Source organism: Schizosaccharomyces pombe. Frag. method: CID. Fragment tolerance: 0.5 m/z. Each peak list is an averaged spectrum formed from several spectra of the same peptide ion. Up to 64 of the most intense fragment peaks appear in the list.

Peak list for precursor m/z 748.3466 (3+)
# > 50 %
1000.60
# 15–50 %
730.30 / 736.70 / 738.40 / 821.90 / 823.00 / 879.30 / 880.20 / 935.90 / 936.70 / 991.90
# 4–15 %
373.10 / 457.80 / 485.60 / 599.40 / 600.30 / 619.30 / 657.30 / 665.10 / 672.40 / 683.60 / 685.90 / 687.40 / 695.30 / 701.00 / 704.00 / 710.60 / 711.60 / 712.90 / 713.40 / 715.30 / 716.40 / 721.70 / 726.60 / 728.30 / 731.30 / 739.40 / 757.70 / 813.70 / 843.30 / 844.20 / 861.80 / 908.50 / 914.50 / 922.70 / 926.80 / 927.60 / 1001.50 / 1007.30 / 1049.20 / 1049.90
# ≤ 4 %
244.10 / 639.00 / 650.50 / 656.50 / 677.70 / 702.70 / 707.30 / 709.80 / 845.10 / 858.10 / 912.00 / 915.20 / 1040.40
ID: DQELDELYHGEWENPLQK (almost certain)
Chemical formula: C99H143N25O35
Calculated monoisotopic mass: 2242.0178 Da
Explained intensity: 47%
Protein match: Uncharacterized FAD-binding protein C12C2.03c (SPBC12C2.03c, Q09744)
Position in protein: 434-451
Order taken from the database: D1-Q2, H9-E11, N14-Q17
Marked peaks: b2 = 244.10 | b3 = 373.10 | y5 = 599.40 | y5+i = 600.30 | y10²⁺ = 619.30 | y11²⁺ = 701.00 | y6 = 728.30 | b6 = 730.30 | b6+i = 731.30 | y13²⁺ = 821.90 | b7 = 843.30 | y14²⁺ = 879.30 | y7 = 914.50 | y15²⁺ = 935.90 | y16²⁺ = 1000.60 | b17²⁺ = 1049.20